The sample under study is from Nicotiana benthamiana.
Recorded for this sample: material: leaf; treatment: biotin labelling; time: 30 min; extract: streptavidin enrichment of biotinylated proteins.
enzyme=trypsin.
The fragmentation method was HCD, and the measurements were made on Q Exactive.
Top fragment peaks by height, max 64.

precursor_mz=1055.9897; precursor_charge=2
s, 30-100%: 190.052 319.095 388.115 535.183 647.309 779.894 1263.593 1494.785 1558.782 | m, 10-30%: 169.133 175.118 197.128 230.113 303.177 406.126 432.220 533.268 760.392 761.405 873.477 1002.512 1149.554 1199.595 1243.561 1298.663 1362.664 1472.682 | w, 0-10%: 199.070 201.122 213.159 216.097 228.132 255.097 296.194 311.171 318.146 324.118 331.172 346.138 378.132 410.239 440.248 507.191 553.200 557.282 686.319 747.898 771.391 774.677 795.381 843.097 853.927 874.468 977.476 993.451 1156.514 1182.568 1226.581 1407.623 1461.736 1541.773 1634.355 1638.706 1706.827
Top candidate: [Acetyl]-M[Oxidation]ESFPVVNM[Oxidation]ELLNTEQR (prob. 0.99)
PTMs: acetylation on the N-terminus, oxidation on M1 and oxidation on M9
Formula: C89H143N23O32S2
Calculated monoisotopic mass: 2109.9711 Da
Matched intensity: 82%
Backbone bonds with an ion: 16 of 16
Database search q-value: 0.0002
Source protein: aminocyclopropanecarboxylate oxidase (NbACO2a, A0A0F7QZM4)
Position in protein: 1-17
Precursor neutral mass: 2109.965 Da
Residues whose order the peaks leave open: none
What each peak is:
| m/z | ion |
|---|---|
| 175.118 | y1+ |
| 303.177 | y2+ |
| 432.220 | y3+ |
| 533.268 | y4+ |
| 647.309 | y5+ |
| 760.392 | y6+ |
| 873.477 | y7+ |
| 1002.512 | y8+ |
| 1149.554 | y9+ |
| 1263.593 | y10+ |
| 1362.664 | y11+ |
| 1461.736 | y12+ |
| 1558.782 | y13+ |
| 779.894 | y13++ |
| 190.052 | b1+ |
| 319.095 | b2+ |
| 406.126 | b3+ |
| 553.200 | b4+ |
| 1199.595 | y10-CH4SO+ |
| 1298.663 | y11-CH4SO+ |
| 1494.785 | y13-CH4SO+ |
| 1541.773 | y13-NH3+ |
| 747.898 | y13-CH4SO++ |
| 771.391 | y13-NH3++ |
| 255.097 | b2-CH4SO+ |
| 388.115 | b3-H2O+ |
| 535.183 | b4-H2O+ |
| 378.132 | a3+ |
| 169.133 | PV-CO internal |
| 197.128 | PV internal |
| 216.097 | NT internal |
| 228.132 | LN internal |
| 296.194 | PVV internal |
| 410.239 | PVVN internal |
| 686.319 | PVVNM[Oxidation]E internal |